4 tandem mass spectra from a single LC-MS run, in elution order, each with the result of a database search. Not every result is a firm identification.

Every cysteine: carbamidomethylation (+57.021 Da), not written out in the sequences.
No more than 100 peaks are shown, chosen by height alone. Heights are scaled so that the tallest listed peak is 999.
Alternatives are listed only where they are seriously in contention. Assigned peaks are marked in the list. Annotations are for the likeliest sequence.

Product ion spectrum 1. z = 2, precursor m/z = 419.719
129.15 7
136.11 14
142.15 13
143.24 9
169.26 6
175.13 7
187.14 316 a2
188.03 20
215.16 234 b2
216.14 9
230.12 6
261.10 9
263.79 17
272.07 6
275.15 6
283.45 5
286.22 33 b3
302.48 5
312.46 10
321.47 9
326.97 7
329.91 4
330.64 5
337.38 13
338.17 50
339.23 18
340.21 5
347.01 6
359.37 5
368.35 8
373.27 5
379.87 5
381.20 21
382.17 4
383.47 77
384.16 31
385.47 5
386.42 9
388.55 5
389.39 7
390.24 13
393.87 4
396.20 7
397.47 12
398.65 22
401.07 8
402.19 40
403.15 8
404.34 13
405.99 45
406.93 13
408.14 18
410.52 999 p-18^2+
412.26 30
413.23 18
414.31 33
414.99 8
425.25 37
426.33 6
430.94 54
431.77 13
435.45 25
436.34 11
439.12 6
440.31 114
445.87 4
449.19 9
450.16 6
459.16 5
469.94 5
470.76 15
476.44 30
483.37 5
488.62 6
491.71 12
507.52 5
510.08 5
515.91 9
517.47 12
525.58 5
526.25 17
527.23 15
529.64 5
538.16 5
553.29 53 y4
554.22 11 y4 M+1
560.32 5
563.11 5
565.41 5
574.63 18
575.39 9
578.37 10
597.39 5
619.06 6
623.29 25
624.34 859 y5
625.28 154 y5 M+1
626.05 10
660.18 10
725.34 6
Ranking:
  TIAYENK (outside chance)

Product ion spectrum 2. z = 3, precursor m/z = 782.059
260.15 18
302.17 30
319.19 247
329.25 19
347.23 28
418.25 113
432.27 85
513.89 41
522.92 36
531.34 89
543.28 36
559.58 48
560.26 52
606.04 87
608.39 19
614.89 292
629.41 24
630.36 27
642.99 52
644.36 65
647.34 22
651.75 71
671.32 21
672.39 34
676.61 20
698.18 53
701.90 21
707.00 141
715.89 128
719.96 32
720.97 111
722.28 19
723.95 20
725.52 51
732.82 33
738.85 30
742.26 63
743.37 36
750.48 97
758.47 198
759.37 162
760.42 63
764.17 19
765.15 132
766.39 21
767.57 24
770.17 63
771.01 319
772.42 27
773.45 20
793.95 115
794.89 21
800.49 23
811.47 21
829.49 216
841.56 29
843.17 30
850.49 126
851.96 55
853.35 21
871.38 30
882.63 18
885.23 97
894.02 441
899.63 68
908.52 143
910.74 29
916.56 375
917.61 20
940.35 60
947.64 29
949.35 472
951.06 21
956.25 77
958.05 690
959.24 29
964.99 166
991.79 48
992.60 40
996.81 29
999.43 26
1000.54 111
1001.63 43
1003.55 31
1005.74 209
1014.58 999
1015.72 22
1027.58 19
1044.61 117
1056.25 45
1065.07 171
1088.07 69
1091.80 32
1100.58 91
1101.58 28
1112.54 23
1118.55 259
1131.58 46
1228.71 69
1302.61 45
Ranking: unidentified

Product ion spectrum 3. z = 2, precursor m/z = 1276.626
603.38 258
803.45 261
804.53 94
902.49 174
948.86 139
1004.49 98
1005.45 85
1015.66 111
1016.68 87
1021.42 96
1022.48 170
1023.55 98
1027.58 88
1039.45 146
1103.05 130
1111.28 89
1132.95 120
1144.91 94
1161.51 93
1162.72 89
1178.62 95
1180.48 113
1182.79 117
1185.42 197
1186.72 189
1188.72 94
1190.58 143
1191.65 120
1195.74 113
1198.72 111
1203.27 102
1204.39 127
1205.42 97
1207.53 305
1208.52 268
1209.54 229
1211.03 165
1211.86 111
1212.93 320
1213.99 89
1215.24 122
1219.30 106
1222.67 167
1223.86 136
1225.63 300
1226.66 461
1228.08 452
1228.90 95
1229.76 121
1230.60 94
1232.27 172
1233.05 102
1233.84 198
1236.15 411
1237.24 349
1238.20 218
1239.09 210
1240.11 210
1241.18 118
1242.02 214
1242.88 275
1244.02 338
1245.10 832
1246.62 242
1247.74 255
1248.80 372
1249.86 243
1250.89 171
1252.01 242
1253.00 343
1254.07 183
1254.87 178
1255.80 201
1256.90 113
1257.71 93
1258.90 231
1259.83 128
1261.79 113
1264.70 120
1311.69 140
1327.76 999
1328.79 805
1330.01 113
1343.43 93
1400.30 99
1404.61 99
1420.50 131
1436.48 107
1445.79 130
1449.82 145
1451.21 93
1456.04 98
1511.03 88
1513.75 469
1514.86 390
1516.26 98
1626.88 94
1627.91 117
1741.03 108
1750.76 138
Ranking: no peptide assigned

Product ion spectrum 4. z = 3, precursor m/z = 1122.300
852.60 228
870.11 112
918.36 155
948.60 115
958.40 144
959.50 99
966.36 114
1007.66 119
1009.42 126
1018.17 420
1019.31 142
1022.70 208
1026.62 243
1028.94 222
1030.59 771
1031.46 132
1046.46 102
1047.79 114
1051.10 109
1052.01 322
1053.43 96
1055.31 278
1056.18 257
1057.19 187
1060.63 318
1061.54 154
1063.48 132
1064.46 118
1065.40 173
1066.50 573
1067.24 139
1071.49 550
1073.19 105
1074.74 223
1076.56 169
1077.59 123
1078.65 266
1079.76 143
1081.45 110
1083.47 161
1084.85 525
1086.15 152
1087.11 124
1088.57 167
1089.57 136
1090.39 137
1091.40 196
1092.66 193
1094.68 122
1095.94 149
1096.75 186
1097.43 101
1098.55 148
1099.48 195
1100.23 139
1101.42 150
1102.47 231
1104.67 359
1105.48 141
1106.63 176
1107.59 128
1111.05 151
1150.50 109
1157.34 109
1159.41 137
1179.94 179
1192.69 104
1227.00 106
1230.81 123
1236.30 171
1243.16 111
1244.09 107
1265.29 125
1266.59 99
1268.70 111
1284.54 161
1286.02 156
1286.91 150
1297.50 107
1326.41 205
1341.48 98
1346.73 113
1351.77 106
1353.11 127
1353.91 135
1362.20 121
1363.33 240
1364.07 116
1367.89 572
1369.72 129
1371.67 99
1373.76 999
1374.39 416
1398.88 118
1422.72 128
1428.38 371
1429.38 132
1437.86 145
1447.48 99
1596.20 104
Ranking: no peptide assigned

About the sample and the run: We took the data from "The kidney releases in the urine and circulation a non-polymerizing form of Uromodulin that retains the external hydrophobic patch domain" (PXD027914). Organism(s): Homo sapiens. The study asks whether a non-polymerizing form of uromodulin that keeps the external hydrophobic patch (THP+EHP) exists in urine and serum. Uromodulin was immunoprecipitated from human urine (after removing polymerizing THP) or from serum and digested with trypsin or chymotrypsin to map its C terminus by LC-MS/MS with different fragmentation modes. Sample details: method: Orbitrap Fusion Lumos, trypsin digest, CID. Proteins were cut into peptides with trypsin. The data were collected using CID fragmentation. Fragment m/z values are accurate only to about 0.5.